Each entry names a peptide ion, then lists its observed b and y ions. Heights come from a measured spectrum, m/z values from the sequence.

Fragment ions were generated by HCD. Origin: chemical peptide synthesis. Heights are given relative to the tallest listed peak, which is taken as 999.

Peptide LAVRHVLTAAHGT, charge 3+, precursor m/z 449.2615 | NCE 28
1) 338.7163  999 b6²⁺
2) 577.3569  901 b5
3) 557.2678  744 y6
4) 616.8466  580 y12²⁺
5) 395.2583  523 b7²⁺
6) 581.3280  456 y11²⁺
7) 289.1821  392 b5²⁺
8) 314.1459  370 y3
9) 670.3519  343 y7
10) 676.4253  294 b6
11) 516.8193  286 b10²⁺
12) 481.3007  245 b9²⁺
13) 456.2201  243 y5
14) 185.1284  179 b2
15) 445.7822  172 b8²⁺
16) 177.0870  134 y2
17) 385.1830  129 y4
18) 440.2980  106 b4
19) 531.7938  84 y10²⁺
20) 1032.6312  75 b10
21) 585.3488  50 b11²⁺
22) 120.0655  50 y1
23) 335.6796  50 y7²⁺
24) 769.4203  34 y8
25) 279.1375  30 y6²⁺
26) 789.5094  27 b7
27) 453.7432  21 y9²⁺
28) 613.8594  13 b12²⁺
29) 961.5942  8 b9
30) 284.1969  8 b3
31) 906.4792  8 y9
32) 220.6526  5 b4²⁺
33) 890.5571  4 b8
34) 228.6137  3 y5²⁺

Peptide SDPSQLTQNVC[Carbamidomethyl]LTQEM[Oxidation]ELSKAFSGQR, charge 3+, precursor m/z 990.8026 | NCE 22
1) 1172.0570  999 y20²⁺
2) 1228.5990  499 y21²⁺
3) 950.9482  467 y16²⁺
4) 628.2937  437 b6
5) 1121.5332  417 y19²⁺
6) 1057.5039  306 y18²⁺
7) 515.2096  207 b5
8) 1000.4824  199 y17²⁺
9) 1336.1444  186 y23²⁺
10) 857.4000  149 b8
11) 729.3414  139 b7
12) 814.3909  138 y14²⁺
13) 1292.6283  138 y22²⁺
14) 1384.6708  116 y24²⁺
15) 175.1190  84 y1

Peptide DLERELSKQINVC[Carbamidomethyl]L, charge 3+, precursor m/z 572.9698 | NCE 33
1) 292.1326  999 y2
2) 132.1019  824 y1
3) 663.8542  527 b11²⁺
4) 713.3884  469 b12²⁺
5) 756.3887  417 b6
6) 550.2908  340 b9²⁺
7) 606.8328  296 b10²⁺
8) 843.4207  289 b7
9) 229.1183  241 b2
10) 643.3046  162 b5
11) 514.2620  144 b4
12) 971.5156  120 b8
13) 793.4037  68 b13²⁺
14) 1099.5742  64 b9
15) 486.2614  48 b8²⁺
16) 391.2010  46 y3
17) 744.8956  40 y12²⁺
18) 1212.6583  26 b10
19) 358.1609  21 b3
20) 961.5135  14 y8
21) 322.1559  12 b5²⁺
22) 537.8024  12 y9²⁺
23) 602.3237  11 y10²⁺
24) 378.6980  11 b6²⁺
25) 481.2604  11 y8²⁺
26) 505.2439  10 y4

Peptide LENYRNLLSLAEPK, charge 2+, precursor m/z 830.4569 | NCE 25
1) 244.1656  999 y2
2) 1416.7482  975 b12
3) 709.3936  212 y12²⁺
4) 1287.7056  146 b11
5) 644.3564  130 b11²⁺
6) 644.3614  130 y6
7) 1216.6685  100 b10
8) 1016.5524  97 b8
9) 444.2453  69 y4
10) 373.2082  67 y3
11) 1103.5844  49 b9
12) 708.8777  46 b12²⁺
13) 557.3293  44 y5
14) 552.2958  37 b9²⁺
15) 147.1128  29 y1
16) 903.4683  26 b7
17) 984.5724  19 y9
18) 608.8379  19 b10²⁺
19) 870.5295  16 y8
20) 757.4454  15 y7
21) 790.3842  14 b6
22) 508.7798  12 b8²⁺
23) 243.1339  10 b2
24) 357.1768  10 b3

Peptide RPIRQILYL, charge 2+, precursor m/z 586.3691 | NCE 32
1) 1015.6299  999 y8
2) 520.8218  593 b8²⁺
3) 295.1652  566 y2
4) 439.2902  432 b7²⁺
5) 326.2061  168 b5²⁺
6) 132.1019  141 y1
7) 382.7481  136 b6²⁺
8) 523.3463  109 b4
9) 262.1768  86 b4²⁺
10) 918.5771  78 y7

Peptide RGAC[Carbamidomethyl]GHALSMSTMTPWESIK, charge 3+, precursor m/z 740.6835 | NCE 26
1) 355.6612  999 b7²⁺
2) 455.7192  732 b9²⁺
3) 412.2032  549 b8²⁺
4) 731.3234  542 b14²⁺
5) 759.4036  409 y6
6) 320.1426  397 b6²⁺
7) 1092.5394  383 y9
8) 860.4512  372 y7
9) 1179.5714  340 y10
10) 1397.6439  291 y12
11) 991.4918  279 y8
12) 1003.9603  261 y18²⁺
13) 564.7555  257 b11²⁺
14) 615.2794  184 b12²⁺
15) 147.1128  168 y1
16) 1310.6119  141 y11
17) 521.2395  129 b10²⁺
18) 1510.7280  127 y13
19) 710.3151  117 b7
20) 639.2780  114 b6
21) 1128.5037  95 b11
22) 910.4312  85 b9
23) 347.2289  83 y3
24) 680.7996  80 b13²⁺

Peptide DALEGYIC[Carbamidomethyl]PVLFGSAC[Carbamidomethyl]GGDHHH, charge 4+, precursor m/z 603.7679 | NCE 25
1) 745.8333  999 y14²⁺
2) 647.7727  494 y12²⁺
3) 591.2307  430 y11²⁺
4) 517.6965  235 y10²⁺
5) 825.8486  214 y15²⁺
6) 649.2828  200 b6
7) 497.5580  199 y14³⁺
8) 156.0768  197 y1
9) 300.1554  150 b3
10) 550.9015  139 y15³⁺
11) 187.0713  134 b2
12) 762.3668  134 b7
13) 922.3975  108 b8
14) 429.1980  88 b4
15) 697.3069  81 y13²⁺
16) 882.3907  57 y16²⁺
17) 489.1858  39 y9²⁺
18) 432.1842  39 y12³⁺
19) 430.1946  38 y3
20) 1118.5187  33 b10
21) 486.2195  26 b5
22) 394.4896  24 y11³⁺

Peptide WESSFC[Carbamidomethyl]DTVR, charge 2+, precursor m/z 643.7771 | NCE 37
1) 971.4251  999 y8
2) 1100.4677  381 y9
3) 375.2350  351 y3
4) 884.3931  273 y7
5) 650.2927  259 y5
6) 175.1190  214 y1
7) 797.3610  195 y6
8) 316.1292  121 b2
9) 490.2620  103 y4
10) 274.1874  59 y2
11) 403.1612  20 b3
12) 399.1842  8 y6²⁺

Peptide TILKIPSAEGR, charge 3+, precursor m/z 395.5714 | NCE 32
1) 616.3049  999 y6
2) 729.3890  213 y7
3) 519.2521  164 y5
4) 232.1404  144 y2
5) 308.6561  119 y6²⁺
6) 432.2201  109 y4
7) 215.1390  100 b2
8) 361.1830  63 y3
9) 175.1190  37 y1
10) 569.4021  31 b5
11) 857.4839  19 y8
12) 365.1981  15 y7²⁺
13) 328.2231  15 b3
14) 429.2456  14 y8²⁺
15) 456.3181  10 b4
16) 485.7876  6 y9²⁺
17) 216.6137  2 y4²⁺
18) 753.4869  2 b7
19) 970.5680  2 y9

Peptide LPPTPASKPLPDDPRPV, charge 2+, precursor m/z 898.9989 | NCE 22
1) 468.2929  999 y4
2) 1329.7048  667 b13
3) 842.4568  91 y16²⁺
4) 792.4614  53 b8
5) 1005.5364  49 y9
6) 793.9305  47 y15²⁺
7) 1586.8536  46 y15
8) 694.8802  43 y13²⁺
9) 1214.6780  38 b12
10) 583.3198  31 y5
11) 211.1441  31 b2
12) 1002.5983  19 b10
13) 409.2445  16 b4
14) 791.9330  15 b15²⁺